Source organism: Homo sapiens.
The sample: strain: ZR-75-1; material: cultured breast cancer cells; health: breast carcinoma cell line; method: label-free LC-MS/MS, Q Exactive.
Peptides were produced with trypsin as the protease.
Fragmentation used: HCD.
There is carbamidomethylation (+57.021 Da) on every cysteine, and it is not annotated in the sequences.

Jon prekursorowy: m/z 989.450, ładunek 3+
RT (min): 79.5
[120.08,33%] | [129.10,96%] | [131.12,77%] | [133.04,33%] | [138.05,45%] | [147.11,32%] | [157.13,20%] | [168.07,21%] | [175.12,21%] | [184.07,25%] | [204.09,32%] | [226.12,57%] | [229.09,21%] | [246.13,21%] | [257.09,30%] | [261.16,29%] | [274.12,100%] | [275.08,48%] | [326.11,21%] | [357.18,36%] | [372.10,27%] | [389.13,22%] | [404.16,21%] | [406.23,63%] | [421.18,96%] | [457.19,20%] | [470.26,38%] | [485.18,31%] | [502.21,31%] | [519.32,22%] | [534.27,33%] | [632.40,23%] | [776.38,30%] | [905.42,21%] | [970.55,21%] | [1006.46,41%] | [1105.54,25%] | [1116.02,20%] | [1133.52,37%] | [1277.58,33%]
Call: LCNNPTPQFGGKDCVGDVTENQICNK as its M+1 isotope
Confidence: fairly confident
Other possibilities: none
Intensity explained: 61%
Bond coverage: 12 of 25
Protein match: Thrombospondin-1 (THBS1, P07996)
Organism: Homo sapiens
Measured neutral mass: 2965.328 Da (M+1 peak)
Matched peaks: 274.12 b2, 421.18 y3, 129.10 y1-H2O, 226.12 int PQ, 275.08 int CN, 1006.46 y8, 1133.52 y20++, 534.27 y4, 120.08 immonium F, 133.04 immonium C(cam), 1277.58 y11, 147.11 y1, 485.18 b4-NH3, 502.21 b4, 776.38 y6, 261.16 y2, 1105.54 y9, 389.13 int CNN, 246.13 a2, 229.09 int NN, 905.42 y7, 404.16 y3-NH3